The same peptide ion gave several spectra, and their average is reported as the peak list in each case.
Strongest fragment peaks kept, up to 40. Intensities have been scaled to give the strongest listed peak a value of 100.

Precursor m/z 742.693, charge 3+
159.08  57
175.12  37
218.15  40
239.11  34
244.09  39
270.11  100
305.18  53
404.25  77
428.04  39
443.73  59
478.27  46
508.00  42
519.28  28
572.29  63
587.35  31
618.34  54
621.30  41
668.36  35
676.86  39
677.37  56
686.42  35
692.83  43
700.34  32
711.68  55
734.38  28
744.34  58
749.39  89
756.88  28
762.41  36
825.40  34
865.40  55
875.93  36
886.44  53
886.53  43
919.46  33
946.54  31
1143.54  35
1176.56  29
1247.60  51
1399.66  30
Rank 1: M(+15.99)SQLTHINAAGEAHMVDVSAK
Conf.: 0.99
Mods: oxidation on M1
Formula: C92H152N28O32S2
Calculated monoisotopic mass: 2225.0569 Da
Protein match: Cyclic pyranopterin monophosphate synthase (moaC, P0A738)
Residues: 1-21
Residues the ladder does not order: M1-L4, N8-A10, G11-A13, A20-K21
Peak annotations: y_2 at 218.15, y_3 at 305.18, y_4 at 404.25, y_8++ at 443.73, y_5 at 519.28, y_6 at 618.34, y_14++ at 700.34, y_7 at 749.39, y_15++ at 756.88, y_16++ at 825.40, y_17++ at 875.93, y_8 at 886.44, y_11 at 1143.54, y_14 at 1399.66

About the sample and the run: The specimen is from Escherichia coli. For these spectra the fragmentation method was HCD.